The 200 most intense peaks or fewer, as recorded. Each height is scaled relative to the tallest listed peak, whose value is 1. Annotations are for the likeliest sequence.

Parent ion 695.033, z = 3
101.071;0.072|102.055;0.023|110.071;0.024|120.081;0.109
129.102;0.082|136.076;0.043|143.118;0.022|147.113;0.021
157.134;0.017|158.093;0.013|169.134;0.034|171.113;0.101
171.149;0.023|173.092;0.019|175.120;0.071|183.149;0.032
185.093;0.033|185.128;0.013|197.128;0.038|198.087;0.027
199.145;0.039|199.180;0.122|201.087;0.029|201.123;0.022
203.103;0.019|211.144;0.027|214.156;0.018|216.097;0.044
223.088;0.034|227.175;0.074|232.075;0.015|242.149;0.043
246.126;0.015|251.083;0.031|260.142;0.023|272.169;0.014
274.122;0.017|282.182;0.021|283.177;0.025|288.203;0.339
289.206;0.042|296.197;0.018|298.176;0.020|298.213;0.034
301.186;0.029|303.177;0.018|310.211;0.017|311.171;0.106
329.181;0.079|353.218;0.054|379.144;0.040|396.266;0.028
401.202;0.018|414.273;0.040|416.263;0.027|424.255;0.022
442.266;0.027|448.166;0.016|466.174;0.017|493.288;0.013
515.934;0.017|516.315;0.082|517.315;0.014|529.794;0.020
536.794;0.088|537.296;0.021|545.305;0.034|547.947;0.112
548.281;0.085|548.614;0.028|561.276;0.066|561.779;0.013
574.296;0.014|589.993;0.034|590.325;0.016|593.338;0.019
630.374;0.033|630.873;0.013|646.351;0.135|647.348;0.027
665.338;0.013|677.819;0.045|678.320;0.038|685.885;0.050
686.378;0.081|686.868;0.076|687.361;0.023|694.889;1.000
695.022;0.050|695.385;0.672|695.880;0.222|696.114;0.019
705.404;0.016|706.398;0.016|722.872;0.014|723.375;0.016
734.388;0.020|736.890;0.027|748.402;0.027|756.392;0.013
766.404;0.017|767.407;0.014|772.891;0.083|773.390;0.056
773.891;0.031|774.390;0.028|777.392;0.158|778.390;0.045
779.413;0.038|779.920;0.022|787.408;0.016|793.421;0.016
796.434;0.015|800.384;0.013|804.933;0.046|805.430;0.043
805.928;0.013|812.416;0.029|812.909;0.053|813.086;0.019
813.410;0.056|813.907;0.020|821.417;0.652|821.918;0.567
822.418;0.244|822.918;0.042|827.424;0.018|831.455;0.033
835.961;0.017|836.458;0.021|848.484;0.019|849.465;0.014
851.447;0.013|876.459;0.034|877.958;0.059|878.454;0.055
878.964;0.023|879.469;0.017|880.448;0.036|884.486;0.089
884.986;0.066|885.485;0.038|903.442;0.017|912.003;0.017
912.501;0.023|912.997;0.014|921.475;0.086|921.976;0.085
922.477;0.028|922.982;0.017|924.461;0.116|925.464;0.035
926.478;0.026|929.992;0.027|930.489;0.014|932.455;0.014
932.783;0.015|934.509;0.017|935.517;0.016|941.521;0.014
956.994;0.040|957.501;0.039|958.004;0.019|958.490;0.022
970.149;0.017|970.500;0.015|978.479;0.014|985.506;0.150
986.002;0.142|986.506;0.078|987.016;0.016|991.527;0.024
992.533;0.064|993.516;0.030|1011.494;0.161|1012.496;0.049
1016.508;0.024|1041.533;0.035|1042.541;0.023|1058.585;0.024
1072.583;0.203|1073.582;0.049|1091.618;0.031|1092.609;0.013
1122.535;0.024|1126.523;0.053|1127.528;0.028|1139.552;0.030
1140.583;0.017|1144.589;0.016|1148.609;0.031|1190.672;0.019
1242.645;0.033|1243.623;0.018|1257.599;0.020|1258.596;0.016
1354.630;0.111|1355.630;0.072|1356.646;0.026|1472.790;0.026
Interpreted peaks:
- 175.12: y(1) +R
- 288.20: y(2) +L
- 516.32: y(4) +ID
- 493.29: y(8)++
- 772.89: y(13)++
- 821.42: y(14)++ +P
- 877.96: y(15)++ +L
- 921.48: y(16)++ +S
- 956.99: y(17)++ +A
- 985.51: y(18)++ +G
- 171.11: b(2) +IG
- 242.15: b(3) +A
- 329.18: b(4) +S
- 442.27: b(5) +L
- 158.09: y(1)-NH3
- 812.42: y(14)-H2O++
- 812.91: y(14)-NH3++
- 311.17: b(4)-H2O
- 424.26: b(5)-H2O
- 143.12: a(2)
- 214.16: a(3)
- 301.19: a(4)
- 414.27: a(5)
- 198.09: int(GAS-H2O)
- 216.10: int(GAS)
- 298.18: int(SLP)
- 102.06: immonium E
- 289.21: y(2) M+1
- 517.32: y(4) M+1
- 773.39: y(13)++ M+1
- 773.89: y(13)++ M+2
- 774.39: y(13)++ M+3
- 813.41: y(14)-NH3++ M+1
- 813.91: y(14)-NH3++ M+2
- 821.92: y(14)++ M+1
- 822.42: y(14)++ M+2
- 822.92: y(14)++ M+3
- 878.45: y(15)++ M+1
- 878.96: y(15)++ M+2
- 879.47: y(15)++ M+3
- 921.98: y(16)++ M+1
- 922.48: y(16)++ M+2
- 922.98: y(16)++ M+3
- 957.50: y(17)++ M+1
- 958.00: y(17)++ M+2
- 986.00: y(18)++ M+1
- 986.51: y(18)++ M+2
- 987.02: y(18)++ M+3
Match: IGASLPPSMEDRVVDIDLR
Assignment confidence: 0.99
PTMs: none; Formula: C89H151N25O30S; Calculated monoisotopic mass: 2082.0779 Da; Bond coverage: 10 of 18; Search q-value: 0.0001; From protein: Non-specific serine/threonine protein kinase (Amuc_1769, B2UMN1); Location: 431-449; Measured neutral mass: 2082.077 Da; Order not fixed by the main ion series: P7-D11, R12-D15, I16-D17
Probable second peptide in the scan: FCQSFMTELQR [z=2] - b(2) 251.08, y(2) 303.18, b(3) 379.14, y(3) 416.26, b(4) 466.17, y(4) 545.31, y(5) 646.35, y(6) 777.39, y(7) 924.46, y(8) 1011.49, y(9) 1139.55

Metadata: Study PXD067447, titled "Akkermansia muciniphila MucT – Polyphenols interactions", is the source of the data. Taxon: Akkermansia muciniphila ATCC BAA-835. Experimental condition: strain: MucT (ATCC BAA-835); material: cells; medium: basal medium; treatment: vehicle control; time: 12 h. Proteolytic enzyme: trypsin. The fragmentation method was HCD, and the measurements were made on Orbitrap Exploris 480.